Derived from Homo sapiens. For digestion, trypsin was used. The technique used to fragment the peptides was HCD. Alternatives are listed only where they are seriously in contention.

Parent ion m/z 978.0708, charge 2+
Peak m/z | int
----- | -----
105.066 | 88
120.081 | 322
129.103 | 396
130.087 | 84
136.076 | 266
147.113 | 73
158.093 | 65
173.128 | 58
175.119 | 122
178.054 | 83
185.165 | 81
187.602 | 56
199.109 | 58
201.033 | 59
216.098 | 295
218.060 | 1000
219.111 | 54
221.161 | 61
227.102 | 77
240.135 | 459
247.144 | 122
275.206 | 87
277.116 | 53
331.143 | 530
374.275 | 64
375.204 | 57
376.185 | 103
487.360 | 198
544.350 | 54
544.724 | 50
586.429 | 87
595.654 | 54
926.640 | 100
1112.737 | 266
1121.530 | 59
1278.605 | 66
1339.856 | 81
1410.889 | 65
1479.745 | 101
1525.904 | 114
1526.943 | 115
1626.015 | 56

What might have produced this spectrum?
GC[Carbamidomethyl]IVDANLSVLNLVIVKK 99%

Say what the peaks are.
mz,ion
147.113,y1
275.206,y2
374.275,y3
487.360,y4
586.429,y5
926.640,y8
1112.737,y10
1339.856,y12
1410.889,y13
1525.904,y14
218.060,b2
331.143,b3
129.103,y1-H2O
130.087,y1-NH3

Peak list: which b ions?
b2 and b3.

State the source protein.
Small ribosomal subunit protein eS6 (RPS6, P62753), residues 99 to 116.

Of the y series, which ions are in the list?
y1, y2, y3, y4, y5, y8, y10, y12, y13 and y14.